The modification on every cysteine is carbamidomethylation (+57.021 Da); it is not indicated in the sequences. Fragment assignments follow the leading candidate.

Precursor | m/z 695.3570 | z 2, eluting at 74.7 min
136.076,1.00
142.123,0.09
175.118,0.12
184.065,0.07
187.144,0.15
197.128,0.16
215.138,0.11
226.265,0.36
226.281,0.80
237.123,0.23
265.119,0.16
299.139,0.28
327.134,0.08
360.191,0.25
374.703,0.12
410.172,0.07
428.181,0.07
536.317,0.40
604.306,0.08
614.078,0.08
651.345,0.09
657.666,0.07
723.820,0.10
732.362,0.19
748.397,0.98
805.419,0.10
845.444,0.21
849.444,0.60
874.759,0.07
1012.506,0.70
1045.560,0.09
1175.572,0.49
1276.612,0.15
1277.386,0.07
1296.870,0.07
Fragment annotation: y1 +R at 175.118 | y4 +YVV at 536.317 | y5 +D at 651.345 | y6 +P at 748.397 | y6^2+ at 374.703 | y7 +T at 849.444 | y8 +Y at 1012.506 | y9 +Y at 1175.572 | y10 +T at 1276.612 | b2 +LT at 215.138 | b2-H2O at 197.128 | b3-H2O at 360.191 | a2 at 187.144 | int(TY-CO) at 237.123 | int(TY) at 265.119 | int(YY-CO) at 299.139 | int(YY) at 327.134 | int(TYY-H2O) at 410.172 | int(TYY) at 428.181 | immonium Y at 136.076
Possible identities:
#1 LTYYTPDYVVR, firm, 99%
Mods: none; Source protein: Ribulose bisphosphate carboxylase large chain (rbcL, P00877); Species: Chlamydomonas reinhardtii

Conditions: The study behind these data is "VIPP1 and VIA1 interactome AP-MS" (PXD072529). Species listed for the study: Synechocystis sp. PCC 6803 and Chlamydomonas reinhardtii. Digitonin lysis, anti-VIPP1 (Protein A Dynabeads) or anti-FLAG M2 immunoprecipitation, SDS-PAGE, in-gel reduction, alkylation and trypsin digestion; nano-LC C18 with Orbitrap Exploris 480 FAIMS DDA or Orbitrap Astral DIA. Proteins were subjected to digestion with trypsin. The fragments were produced by HCD.